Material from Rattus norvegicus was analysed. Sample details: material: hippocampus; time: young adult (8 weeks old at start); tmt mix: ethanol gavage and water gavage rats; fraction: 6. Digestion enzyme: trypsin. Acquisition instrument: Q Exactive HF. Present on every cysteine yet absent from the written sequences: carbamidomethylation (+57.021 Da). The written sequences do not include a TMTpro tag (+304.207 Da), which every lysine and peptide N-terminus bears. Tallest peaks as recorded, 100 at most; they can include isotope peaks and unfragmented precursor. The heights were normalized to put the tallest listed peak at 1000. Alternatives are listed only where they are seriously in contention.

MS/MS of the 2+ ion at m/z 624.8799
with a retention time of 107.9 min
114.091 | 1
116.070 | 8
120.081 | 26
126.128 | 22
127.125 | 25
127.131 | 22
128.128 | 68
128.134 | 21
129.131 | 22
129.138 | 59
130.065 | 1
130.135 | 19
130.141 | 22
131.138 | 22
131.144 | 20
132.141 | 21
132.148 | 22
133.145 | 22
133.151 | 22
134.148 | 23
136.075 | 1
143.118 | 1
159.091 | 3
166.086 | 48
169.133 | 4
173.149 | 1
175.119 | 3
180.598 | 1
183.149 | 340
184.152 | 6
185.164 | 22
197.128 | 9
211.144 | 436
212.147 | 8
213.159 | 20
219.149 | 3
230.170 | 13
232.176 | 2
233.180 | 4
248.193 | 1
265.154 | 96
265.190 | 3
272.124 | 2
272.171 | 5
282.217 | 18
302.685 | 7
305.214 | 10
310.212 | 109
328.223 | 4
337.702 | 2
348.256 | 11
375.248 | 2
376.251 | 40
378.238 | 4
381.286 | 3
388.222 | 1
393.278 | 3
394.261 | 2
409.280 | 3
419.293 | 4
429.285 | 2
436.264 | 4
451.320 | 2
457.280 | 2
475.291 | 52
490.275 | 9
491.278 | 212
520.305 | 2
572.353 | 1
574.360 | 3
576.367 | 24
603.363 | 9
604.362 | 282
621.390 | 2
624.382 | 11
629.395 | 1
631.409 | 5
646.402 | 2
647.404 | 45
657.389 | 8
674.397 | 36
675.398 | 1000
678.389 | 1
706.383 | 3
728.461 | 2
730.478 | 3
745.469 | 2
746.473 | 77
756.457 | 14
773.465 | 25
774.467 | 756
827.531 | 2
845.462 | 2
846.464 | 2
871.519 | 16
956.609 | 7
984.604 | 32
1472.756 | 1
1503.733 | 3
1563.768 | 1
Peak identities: y1 +F = 166.09; y2 +V = 265.15; y3 +L = 378.24; y4 +P = 475.29; y5 +V = 574.36; b1 +A = 376.25; b2 +D = 491.28; b3 +I = 604.36; b4 +A = 675.40; b5 +V = 774.47; b6 +P = 871.52; b7 +L = 984.60; y4-H2O = 457.28; b4-H2O = 657.39; b5-H2O = 756.46; a1 = 348.26; a3 = 576.37; a4 = 647.40; a5 = 746.47; a7 = 956.61; VP-CO internal = 169.13; PL-CO internal = 183.15; LV-CO internal = 185.16; VP internal = 197.13; PL internal = 211.14; LV internal = 213.16; VPL internal = 310.21; VPLV internal = 409.28; immonium F = 120.08; whole tag = 305.21; reporter ion = 126.13; reporter ion = 127.13; reporter ion = 127.13; reporter ion = 128.13; reporter ion = 128.13; reporter ion = 129.13; reporter ion = 129.14; reporter ion = 130.14; reporter ion = 130.14; reporter ion = 131.14; reporter ion = 131.14; reporter ion = 132.14; reporter ion = 132.15; reporter ion = 133.15; reporter ion = 133.15; reporter ion = 134.15; PL-CO internal M+1 = 184.15; PL internal M+1 = 212.15
Sequence: ADIAVPLVF (0.99)
Modifications: only the fixed ones
Molecular formula: C54[13C]7H98N10[15N]2O15
Calculated monoisotopic mass: 1247.7450 Da
Mass error: +0.2 ppm
Matched intensity: 95%
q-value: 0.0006
Protein: Microtubule-associated protein 6 (Map6, Q63560)
Protein's organism: Rattus norvegicus
Peptide ends: one end was not made by the enzyme